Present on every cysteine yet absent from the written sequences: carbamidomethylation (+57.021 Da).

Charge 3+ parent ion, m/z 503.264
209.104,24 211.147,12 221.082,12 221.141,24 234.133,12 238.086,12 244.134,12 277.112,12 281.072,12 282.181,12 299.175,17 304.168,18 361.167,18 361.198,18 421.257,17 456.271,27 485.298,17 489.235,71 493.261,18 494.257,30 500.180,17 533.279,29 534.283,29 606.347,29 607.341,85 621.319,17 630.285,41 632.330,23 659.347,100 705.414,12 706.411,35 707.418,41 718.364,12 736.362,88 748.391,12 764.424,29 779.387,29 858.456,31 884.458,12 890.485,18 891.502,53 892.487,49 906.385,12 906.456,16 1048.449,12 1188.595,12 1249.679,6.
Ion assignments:
y4 489.235
y6 659.347
b2 209.104
b4 421.257
b7 736.362
b9 906.456
b7-H2O 718.364
Rank 1: HALVEADIGIQADR, strong, 90%
Elemental formula: C64H106N20O22; Intensity explained: 26%; Backbone bonds with an ion: 6 of 13; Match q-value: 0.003; Observed mass: 1506.770 Da

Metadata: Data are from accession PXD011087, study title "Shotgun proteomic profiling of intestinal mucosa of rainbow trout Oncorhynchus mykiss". The specimen is from Oncorhynchus mykiss. Sample details: material: posterior intestinal mucosa; treatment: Yersinia ruckeri biotype 1 (CSF007-82) bath exposure; time: 3 days post exposure; extract: FASP tryptic digest. Cleavage enzyme: trypsin. Acquired on TripleTOF 5600.